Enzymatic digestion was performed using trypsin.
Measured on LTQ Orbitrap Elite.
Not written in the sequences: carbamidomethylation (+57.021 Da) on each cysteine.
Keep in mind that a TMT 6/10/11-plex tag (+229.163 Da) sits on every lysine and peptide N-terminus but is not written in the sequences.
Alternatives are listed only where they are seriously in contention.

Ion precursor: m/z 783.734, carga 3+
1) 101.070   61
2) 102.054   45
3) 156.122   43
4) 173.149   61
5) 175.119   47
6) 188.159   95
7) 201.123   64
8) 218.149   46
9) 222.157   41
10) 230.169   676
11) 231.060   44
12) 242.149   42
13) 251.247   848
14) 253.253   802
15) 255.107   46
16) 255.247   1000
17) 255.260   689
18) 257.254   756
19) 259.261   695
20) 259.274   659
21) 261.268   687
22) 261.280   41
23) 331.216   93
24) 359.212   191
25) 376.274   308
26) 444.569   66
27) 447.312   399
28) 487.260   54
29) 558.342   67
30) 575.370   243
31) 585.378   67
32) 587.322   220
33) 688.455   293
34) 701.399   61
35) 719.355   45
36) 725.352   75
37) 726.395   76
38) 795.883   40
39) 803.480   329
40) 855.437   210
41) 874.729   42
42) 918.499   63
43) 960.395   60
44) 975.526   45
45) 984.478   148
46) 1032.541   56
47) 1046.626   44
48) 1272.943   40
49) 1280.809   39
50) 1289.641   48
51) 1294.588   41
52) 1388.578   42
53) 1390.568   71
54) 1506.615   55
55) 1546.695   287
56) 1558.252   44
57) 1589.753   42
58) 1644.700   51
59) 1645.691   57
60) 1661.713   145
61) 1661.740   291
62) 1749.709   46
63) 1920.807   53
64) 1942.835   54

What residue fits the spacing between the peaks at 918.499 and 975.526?
A residue mass of 57.021, that of glycine (G), matches the observed gap of 57.027.

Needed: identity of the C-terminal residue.
Residue: lysine (K).

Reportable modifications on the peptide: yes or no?
Yes. Reportable: deamidation on N12.

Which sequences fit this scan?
{"ELDREETSQGGN(+0.98)DLQAK": "99%"}

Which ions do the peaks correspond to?
y1 +K = 376.27, y2 +A = 447.31, y3 +Q = 575.37, y4 +L = 688.46, y5 +D = 803.48, y6 +N(+0.98) = 918.50, y7 +G = 975.53, y8 +G = 1032.54, b1 +E = 359.21, b3 +LD = 587.32, b13 = 1661.74, y3-NH3 = 558.34, y13-NH3 = 1589.75, b4-NH3 = 726.40, b5-NH3 = 855.44, b6-NH3 = 984.48, b13-NH3 = 1644.70, a1 = 331.22, imm(Q) = 101.07, imm(E) = 102.05, intact tag = 230.17, b13-NH3 iso1 = 1645.69

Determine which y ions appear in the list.
y1, y2, y3, y4, y5, y6, y7 and y8.

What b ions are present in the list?
b1, b3 and b13.